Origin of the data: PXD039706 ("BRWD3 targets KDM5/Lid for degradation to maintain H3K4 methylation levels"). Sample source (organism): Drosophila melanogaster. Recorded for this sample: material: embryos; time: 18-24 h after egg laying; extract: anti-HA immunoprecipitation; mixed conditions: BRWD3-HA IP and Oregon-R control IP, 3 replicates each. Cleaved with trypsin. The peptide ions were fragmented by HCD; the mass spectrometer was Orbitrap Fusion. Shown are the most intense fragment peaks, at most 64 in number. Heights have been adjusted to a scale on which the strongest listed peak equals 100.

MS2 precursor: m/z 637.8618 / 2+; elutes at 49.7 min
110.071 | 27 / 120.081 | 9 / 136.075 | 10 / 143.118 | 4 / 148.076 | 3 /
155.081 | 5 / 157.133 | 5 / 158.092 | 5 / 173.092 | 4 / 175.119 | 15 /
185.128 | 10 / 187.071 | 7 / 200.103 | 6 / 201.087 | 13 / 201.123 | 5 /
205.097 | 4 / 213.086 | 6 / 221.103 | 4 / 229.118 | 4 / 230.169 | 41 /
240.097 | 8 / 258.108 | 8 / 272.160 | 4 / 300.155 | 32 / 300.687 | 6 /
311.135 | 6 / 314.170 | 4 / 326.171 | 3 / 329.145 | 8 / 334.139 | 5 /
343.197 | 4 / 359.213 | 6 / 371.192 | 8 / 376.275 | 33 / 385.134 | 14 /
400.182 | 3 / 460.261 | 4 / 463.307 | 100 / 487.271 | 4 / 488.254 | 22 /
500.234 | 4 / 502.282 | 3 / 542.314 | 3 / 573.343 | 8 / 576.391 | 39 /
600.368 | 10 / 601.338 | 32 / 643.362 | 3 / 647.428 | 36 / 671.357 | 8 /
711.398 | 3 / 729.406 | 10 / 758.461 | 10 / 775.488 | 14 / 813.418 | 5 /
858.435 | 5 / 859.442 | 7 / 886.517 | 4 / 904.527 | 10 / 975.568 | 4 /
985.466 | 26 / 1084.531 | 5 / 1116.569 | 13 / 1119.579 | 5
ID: ADLAEQAISK[TMT6plex] - 0.99
Mods: a TMT 6/10/11-plex tag on K10
Formula: C52[13C]4H96N13[15N]O19
Mass error: +0.8 ppm
Bonds covered: 8 of 9
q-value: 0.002
Observed mass: 1273.709 Da
Order not shown by the fragments: A1-D2
What each peak is: y1 376.28 | y2 463.31 | y3 576.39 | y4 647.43 | y5 775.49 | y6 904.53 | y7 975.57 | b2 187.07 | b3 300.16 | b4 371.19 | b5 500.23 | y5-NH3 758.46 | y6-H2O 886.52 | a3 272.16 | a4 343.20 | internal-LA-CO 157.13 | internal-AE-CO 173.09 | internal-LA 185.13 | internal-QA 200.10 | internal-AE 201.09 | internal-IS 201.12 | internal-DL 229.12 | internal-EQ-H2O 240.10 | internal-EQ 258.11 | internal-AEQ-H2O 311.14 | internal-LAE 314.17 | internal-AEQ 329.15 | internal-AEQA 400.18 | cleaved tag 230.17